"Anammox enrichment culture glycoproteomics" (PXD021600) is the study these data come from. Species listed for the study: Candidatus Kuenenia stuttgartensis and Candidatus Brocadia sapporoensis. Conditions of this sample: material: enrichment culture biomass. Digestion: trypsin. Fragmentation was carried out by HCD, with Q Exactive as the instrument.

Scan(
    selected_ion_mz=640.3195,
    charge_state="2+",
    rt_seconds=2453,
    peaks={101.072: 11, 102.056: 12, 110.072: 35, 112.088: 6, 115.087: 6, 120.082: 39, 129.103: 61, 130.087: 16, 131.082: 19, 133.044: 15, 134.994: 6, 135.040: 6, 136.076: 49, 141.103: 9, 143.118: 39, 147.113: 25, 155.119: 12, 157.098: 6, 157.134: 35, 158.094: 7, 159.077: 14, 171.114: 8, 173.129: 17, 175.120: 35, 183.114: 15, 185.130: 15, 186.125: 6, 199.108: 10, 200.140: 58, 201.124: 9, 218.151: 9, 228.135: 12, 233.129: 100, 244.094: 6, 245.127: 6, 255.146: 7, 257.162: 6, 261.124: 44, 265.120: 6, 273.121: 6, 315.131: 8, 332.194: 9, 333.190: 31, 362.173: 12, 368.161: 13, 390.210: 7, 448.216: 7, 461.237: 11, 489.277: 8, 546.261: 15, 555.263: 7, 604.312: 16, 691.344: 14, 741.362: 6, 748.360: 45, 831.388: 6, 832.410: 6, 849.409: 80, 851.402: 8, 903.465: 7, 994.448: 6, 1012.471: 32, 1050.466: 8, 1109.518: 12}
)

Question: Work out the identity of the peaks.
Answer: 175.12 y1 +R | 333.19 y3 +AS | 448.22 y4 +D | 604.31 y6 +GV | 691.34 y7 +S | 748.36 y8 +G | 849.41 y9 +T | 1012.47 y10 +Y | 1109.52 y11 +P | 555.26 y11 2+ | 171.11 b2 +GI | 832.41 b9 | 158.09 y1-NH3 | 245.13 y2-NH3 | 831.39 y9-H2O | 994.45 y10-H2O | 546.26 y11-H2O 2+ | 143.12 a2 | 362.17 internal PYT | 112.09 imm. R-NH3 | 136.08 imm. Y

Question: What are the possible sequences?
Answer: GIPYTGSGVDASR
Estimated confidence: 99%
Lower-ranked matches: none found

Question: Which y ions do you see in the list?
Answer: y1, y3, y4, y6, y7, y8, y9, y10 and y11.

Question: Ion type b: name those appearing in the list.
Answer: b2 and b9.

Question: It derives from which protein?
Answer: D-alanine--D-alanine ligase (ddlA, Q1Q6C5, Kuenenia stuttgartiensis), residues 81 to 93.

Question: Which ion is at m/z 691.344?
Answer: You are looking at y7 at m/z 691.344, which corresponds to the last 7 residues (SGVDASR), charge 1+.